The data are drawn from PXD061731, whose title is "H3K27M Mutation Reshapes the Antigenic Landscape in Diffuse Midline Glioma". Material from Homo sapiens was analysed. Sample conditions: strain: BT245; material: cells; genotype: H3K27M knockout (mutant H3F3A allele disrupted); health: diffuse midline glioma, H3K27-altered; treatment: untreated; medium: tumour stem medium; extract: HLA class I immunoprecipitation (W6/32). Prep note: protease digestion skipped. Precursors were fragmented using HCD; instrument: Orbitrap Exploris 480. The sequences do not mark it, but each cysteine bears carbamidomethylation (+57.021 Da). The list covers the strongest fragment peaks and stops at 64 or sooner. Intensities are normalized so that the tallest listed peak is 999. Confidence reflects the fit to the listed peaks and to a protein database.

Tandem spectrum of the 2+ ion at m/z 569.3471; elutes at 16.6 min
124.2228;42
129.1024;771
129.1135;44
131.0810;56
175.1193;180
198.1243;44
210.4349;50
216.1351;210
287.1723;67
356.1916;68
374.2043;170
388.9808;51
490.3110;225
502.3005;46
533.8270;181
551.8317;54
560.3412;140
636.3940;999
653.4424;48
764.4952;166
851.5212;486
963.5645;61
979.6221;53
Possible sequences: {"ASKSKPHVKR": 0.99}
Modifications: none
Chemical formula: C49H88N18O13
Calculated mass: 1136.6778 Da
Precursor mass error: +1.6 ppm
Share of listed intensity explained: 76%
Bond coverage: 6 of 9
Protein: Transcription factor SOX-10 (SOX10, P56693)
Location: 97-106
Protein's organism: Homo sapiens
Marked peaks: 175.1193 (y1); 636.3940 (y5); 764.4952 (y6); 851.5212 (y7); 979.6221 (y8); 490.3110 (y8++); 533.8270 (y9++); 287.1723 (b3); 374.2043 (b4); 502.3005 (b5); 963.5645 (b9); 356.1916 (b4-H2O); 131.0810 (a2); 560.3412 (precursor-H2O++); 198.1243 (internal-SK-H2O); 216.1351 (internal-SK); 129.1135 (Imm-R)